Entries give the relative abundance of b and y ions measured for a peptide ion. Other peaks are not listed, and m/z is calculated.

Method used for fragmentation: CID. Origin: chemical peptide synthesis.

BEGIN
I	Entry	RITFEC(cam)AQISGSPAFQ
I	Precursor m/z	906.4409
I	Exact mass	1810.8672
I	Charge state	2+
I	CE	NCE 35
270.19, 1 = b2
294.14, 11 = y2
365.18, 1 = y3
371.24, 2 = b3
462.23, 61 = y4
518.31, 4 = b4
549.27, 7 = y5
560.28, 1 = b9^2+
603.80, 1 = b10^2+
606.29, 8 = y6
632.31, 1 = b11^2+
647.35, 10 = b5
693.32, 38 = y7
724.35, 2 = b13^2+
759.87, 11 = b14^2+
806.40, 21 = y8
807.38, 13 = b6
833.41, 54 = b15^2+
878.42, 15 = b7
934.46, 6 = y9
1005.50, 5 = y10
1006.48, 31 = b8
1119.56, 100 = b9
1165.53, 6 = y11
1206.59, 34 = b10
1263.61, 12 = b11
1294.57, 3 = y12
1350.65, 95 = b12
1441.64, 2 = y13
1447.70, 1 = b13
1518.74, 17 = b14
1542.69, 2 = y14
1655.77, 1 = y15
1665.81, 7 = b15
END

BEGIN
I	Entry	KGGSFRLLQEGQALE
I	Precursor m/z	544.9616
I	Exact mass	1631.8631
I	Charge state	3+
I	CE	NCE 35
186.12, 1 = b2
243.15, 1 = b3
261.14, 5 = y2
317.18, 1 = b6^2+
332.18, 1 = y3
373.72, 1 = b7^2+
430.26, 1 = b8^2+
460.24, 1 = y4
477.25, 1 = b5
494.29, 2 = b9^2+
517.26, 1 = y5
558.81, 1 = b10^2+
578.82, 1 = y10^2+
587.32, 1 = b11^2+
633.35, 1 = b6
646.30, 1 = y6
651.35, 7 = b12^2+
652.35, 6 = y11^2+
686.87, 38 = b13^2+
695.87, 1 = y12^2+
724.38, 1 = y13^2+
743.41, 100 = b14^2+
746.43, 1 = b7
752.89, 1 = y14^2+
774.36, 1 = y7
859.51, 1 = b8
887.45, 1 = y8
1000.53, 1 = y9
END

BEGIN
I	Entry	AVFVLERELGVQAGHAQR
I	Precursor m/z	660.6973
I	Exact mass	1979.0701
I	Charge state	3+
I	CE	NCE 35
256.14, 5 = y4^2+
284.65, 5 = y5^2+
303.18, 4 = y2
318.18, 13 = b3
320.17, 8 = y6^2+
374.21, 12 = y3
384.20, 5 = y7^2+
408.24, 1 = b7^2+
417.25, 7 = b4
433.73, 8 = y8^2+
462.24, 12 = y9^2+
472.76, 4 = b8^2+
511.27, 14 = y4
518.79, 9 = y10^2+
529.31, 3 = b9^2+
530.33, 6 = b5
557.82, 11 = b10^2+
568.30, 45 = y5
583.31, 3 = y11^2+
607.35, 6 = b11^2+
639.33, 42 = y6
671.38, 2 = b12^2+
706.90, 10 = b13^2+
725.88, 30 = y13^2+
735.41, 1 = b14^2+
767.39, 35 = y7
782.42, 63 = y14^2+
803.94, 13 = b15^2+
815.48, 4 = b7
831.96, 46 = y15^2+
839.46, 8 = b16^2+
866.46, 4 = y8
903.49, 12 = b17^2+
905.49, 100 = y16^2+
923.48, 16 = y9
944.52, 15 = b8
955.02, 1 = y17^2+
1036.56, 1 = y10
1057.60, 14 = b9
1114.63, 20 = b10
1165.61, 1 = y11
1213.69, 13 = b11
1341.75, 2 = b12
1412.79, 2 = b13
1450.75, 1 = y13
1469.81, 1 = b14
END

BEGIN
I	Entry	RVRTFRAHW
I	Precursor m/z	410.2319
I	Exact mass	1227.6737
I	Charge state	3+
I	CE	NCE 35
205.10, 11 = y1
206.64, 4 = b3^2+
207.10, 4 = y3^2+
256.18, 1 = b2
257.17, 1 = b4^2+
285.15, 1 = y4^2+
330.70, 1 = b5^2+
342.16, 100 = y2
358.68, 1 = y5^2+
409.21, 1 = y6^2+
412.28, 1 = b3
444.27, 5 = b7^2+
487.26, 1 = y7^2+
512.80, 15 = b8^2+
513.33, 33 = b4
536.79, 8 = y8^2+
569.29, 1 = y4
660.39, 1 = b5
716.36, 1 = y5
816.50, 1 = b6
817.41, 1 = y6
887.53, 1 = b7
END

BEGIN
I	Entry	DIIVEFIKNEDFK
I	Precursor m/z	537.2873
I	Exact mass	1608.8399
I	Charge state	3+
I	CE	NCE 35
205.11, 1 = y3^2+
229.12, 8 = b2
294.18, 2 = y2
326.65, 1 = y5^2+
342.20, 2 = b3
409.21, 1 = y3
441.27, 1 = b4
447.24, 1 = y7^2+
479.78, 1 = b8^2+
520.77, 1 = y8^2+
538.25, 1 = y4
570.31, 1 = b5
585.30, 2 = y9^2+
601.33, 1 = b10^2+
634.83, 20 = y10^2+
652.29, 1 = y5
658.84, 1 = b11^2+
691.37, 100 = y11^2+
717.38, 1 = b6
732.37, 1 = b12^2+
780.39, 1 = y6
830.47, 1 = b7
893.47, 1 = y7
1072.60, 1 = b9
1201.65, 1 = b10
END